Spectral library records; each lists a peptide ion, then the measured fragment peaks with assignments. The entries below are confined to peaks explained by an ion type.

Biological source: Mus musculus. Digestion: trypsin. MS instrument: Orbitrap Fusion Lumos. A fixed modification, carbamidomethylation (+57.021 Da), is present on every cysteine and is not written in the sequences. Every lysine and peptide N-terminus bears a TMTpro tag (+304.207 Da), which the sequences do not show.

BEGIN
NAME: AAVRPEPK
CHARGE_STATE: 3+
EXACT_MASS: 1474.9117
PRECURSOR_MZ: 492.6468
#;m/z;Int.;Annotation
1;112.088;159;R-NH3 immonium
2;305.216;295;tag ion
3;351.735;153;b4^2
4;376.254;319;b1
5;447.292;628;b2
6;451.327;313;y1
7;546.358;345;b3
8;548.375;999;y2
9;685.436;323;b4-NH3
END
Chance of being right: 99%